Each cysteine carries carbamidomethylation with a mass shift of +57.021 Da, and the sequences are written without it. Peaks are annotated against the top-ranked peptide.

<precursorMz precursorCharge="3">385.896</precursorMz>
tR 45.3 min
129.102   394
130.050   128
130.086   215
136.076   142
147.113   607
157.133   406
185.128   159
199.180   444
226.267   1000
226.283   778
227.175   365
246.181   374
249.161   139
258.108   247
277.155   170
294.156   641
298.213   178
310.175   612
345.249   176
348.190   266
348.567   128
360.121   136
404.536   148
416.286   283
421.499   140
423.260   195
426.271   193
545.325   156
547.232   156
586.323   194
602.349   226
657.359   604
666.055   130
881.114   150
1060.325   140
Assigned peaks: y1 +K (147.11); y2 +V (246.18); y3 +V (345.25); y4 +A (416.29); y5 +E (545.33); y6 +G (602.35); b2 +LL (227.18); b3 +A (298.21); b5 +AG (426.27); y1-H2O (129.10); y1-NH3 (130.09); a2 (199.18); int. GEA (258.11)
Shortlist:
* LLAAGQGEAVVK, almost certain, 99%
PTMs: none | Molecular formula: C51H90N14O16 | Calculated monoisotopic mass: 1154.6659 Da | Share of listed intensity explained: 37% | Cleavages seen: 9 of 11 | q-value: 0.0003 | Order taken from the database: A4-G5

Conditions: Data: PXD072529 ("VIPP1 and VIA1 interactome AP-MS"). Species in the dataset: Synechocystis sp. PCC 6803 and Chlamydomonas reinhardtii. Sample conditions: extract: co-immunoprecipitation eluate, in-gel trypsin digest. Digestion: trypsin. Fragment ions were generated by HCD.